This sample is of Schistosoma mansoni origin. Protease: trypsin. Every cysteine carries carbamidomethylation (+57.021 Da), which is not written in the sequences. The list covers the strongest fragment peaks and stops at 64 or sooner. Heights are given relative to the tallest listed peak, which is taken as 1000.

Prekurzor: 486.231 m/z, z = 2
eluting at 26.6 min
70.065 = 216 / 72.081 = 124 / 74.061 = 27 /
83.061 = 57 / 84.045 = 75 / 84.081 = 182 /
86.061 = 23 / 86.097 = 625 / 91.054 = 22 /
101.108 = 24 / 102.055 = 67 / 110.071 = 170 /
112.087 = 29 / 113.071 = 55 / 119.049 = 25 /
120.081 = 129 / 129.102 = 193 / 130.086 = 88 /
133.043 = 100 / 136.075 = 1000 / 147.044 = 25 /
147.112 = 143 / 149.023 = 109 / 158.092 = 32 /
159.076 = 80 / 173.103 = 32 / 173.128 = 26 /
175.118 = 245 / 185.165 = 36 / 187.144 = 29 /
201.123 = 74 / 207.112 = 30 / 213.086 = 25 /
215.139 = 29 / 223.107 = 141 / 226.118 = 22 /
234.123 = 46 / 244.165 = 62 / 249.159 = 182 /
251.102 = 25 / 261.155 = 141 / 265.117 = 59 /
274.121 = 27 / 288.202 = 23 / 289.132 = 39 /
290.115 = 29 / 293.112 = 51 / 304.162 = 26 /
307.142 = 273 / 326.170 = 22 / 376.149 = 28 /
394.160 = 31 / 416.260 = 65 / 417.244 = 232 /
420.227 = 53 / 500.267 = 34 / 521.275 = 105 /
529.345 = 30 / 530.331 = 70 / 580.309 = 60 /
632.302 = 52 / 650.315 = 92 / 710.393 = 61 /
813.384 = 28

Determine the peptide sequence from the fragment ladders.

The neutral mass calculated from the precursor m/z 486.231 and charge 2+ is 970.447 Da.

The y ions, taken from the C-terminus, build up from water plus a proton (19.018):
y1 147.112: +128.094 = K
y2 307.142: +160.030 = C(+57.02)
y3 420.227: +113.085 = L/I
y4 521.275: +101.048 = T
y5 650.315: +129.040 = E
y6 813.384: +163.069 = Y
MH+ minus the last y ion: 158.07 = a gap consistent with A + S, or G + T

Together the steps give <158.07>YETLCK, with each open stretch written as its mass. L is written for L/I.

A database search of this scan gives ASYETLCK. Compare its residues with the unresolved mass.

158.07 = AS (calculated 158.069)
Its calculated mass is 970.443 Da, and the precursor gives 970.447.

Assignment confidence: almost certain, 99%
Fragment matches:
| m/z | ion |
|---|---|
| 74.061 | Imm-T |
| 84.045 | Imm-E-18 |
| 84.081 | Imm-K-17 |
| 86.097 | Imm-L/I |
| 101.108 | Imm-K |
| 102.055 | Imm-E |
| 129.102 | y1-18 |
| 130.086 | y1-17 |
| 133.043 | Imm-C(cam) |
| 136.075 | Imm-Y |
| 147.112 | y1 |
| 159.076 | b2 |
| 187.144 | internal TL-28 |
| 215.139 | internal TL |
| 223.107 | internal SY-28 |
| 251.102 | internal SY |
| 265.117 | internal YE-28 |
| 274.121 | internal LC |
| 289.132 | y2-18 |
| 290.115 | y2-17 |
| 293.112 | internal YE |
| 307.142 | y2 |
| 376.149 | internal YET-18 |
| 394.160 | internal YET |
| 420.227 | y3 |
| 521.275 | y4 |
| 632.302 | y5-18 |
| 650.315 | y5 |
| 813.384 | y6 |